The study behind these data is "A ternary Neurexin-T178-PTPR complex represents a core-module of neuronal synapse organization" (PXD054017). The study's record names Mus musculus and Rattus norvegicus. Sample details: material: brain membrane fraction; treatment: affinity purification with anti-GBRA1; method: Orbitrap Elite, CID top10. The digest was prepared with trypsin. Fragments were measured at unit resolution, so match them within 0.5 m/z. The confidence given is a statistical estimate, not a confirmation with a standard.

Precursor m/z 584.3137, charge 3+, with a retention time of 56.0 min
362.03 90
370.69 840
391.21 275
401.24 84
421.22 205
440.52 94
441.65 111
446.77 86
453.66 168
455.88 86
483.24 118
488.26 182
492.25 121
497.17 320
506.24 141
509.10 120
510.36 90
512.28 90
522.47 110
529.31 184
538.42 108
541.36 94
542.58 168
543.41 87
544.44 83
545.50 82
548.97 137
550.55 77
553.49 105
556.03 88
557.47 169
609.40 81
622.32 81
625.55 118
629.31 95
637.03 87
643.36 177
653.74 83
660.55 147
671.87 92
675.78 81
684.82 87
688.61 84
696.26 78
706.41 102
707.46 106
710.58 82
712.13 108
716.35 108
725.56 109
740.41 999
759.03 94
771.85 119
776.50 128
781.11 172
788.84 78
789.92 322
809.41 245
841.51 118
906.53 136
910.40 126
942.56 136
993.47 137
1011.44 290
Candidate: TAEAHWITTPNQLLR
Estimated confidence: 99%
Modifications: none | Molecular formula: C78H123N23O23 | Precursor mass error: +1.7 ppm | Stretches of unproven order: A4-W6
Peak labels:
740.41 y6
370.69 y6²⁺
789.92 y13²⁺
497.17 b9-H2O²⁺
1011.44 b9
809.41 b7
421.22 y7²⁺
529.31 y4
643.36 y5
506.24 b9²⁺
993.47 b9-H2O
942.56 y8
910.40 b8
841.51 y7
725.56 y12²⁺
512.28 y4-NH3
455.88 b8²⁺
401.24 y3
675.78 b12²⁺
696.26 b6
788.84 b14²⁺
550.55 y14³⁺